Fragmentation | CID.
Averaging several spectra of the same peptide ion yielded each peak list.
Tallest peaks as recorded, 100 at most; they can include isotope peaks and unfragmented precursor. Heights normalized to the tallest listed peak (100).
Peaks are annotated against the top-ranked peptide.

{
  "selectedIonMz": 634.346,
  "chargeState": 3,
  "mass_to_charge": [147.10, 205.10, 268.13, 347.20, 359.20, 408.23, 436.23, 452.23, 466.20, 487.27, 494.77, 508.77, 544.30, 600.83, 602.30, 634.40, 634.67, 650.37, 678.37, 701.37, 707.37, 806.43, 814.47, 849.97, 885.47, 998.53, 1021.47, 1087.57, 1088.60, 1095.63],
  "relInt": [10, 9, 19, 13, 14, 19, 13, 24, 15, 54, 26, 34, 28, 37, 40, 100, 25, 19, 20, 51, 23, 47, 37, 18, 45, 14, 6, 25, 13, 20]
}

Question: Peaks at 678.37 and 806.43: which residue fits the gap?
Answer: The gap is 128.06, which matches glutamine (Q), residue mass 128.06.

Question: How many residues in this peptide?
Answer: 18 amino acid residues.

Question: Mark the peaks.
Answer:
y3+ +RPS: 359.20
y4+ +Q: 487.27
y5+ +D: 602.30
y6+ +V: 701.37
y7+ +I: 814.47
y8+ +A: 885.47
y9+ +L: 998.53
y10+ +P: 1095.63
b5+: 436.23
b7+ +EL: 678.37
b8+ +Q: 806.43
b9++ +P: 452.23
b10++ +L: 508.77
b11+ +A: 1087.57
b11++: 544.30
b12++ +I: 600.83
b13++ +V: 650.37
b16++ +DQR: 849.97
a5+: 408.23

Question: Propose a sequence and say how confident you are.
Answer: VAAGHELQPLAIVDQRPS
Est. probability: 0.99

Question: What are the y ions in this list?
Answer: y3, y4, y5, y6, y7, y8, y9 and y10.

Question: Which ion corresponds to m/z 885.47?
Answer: The peak at m/z 885.47 is y8+: the last 8 residues (AIVDQRPS), charge 1+.

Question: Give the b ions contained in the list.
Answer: b5, b7, b8, b9, b10, b11, b12, b13 and b16.

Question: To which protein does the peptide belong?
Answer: Gap junction alpha-1 protein (Gja1, P08050), residues 347 to 364.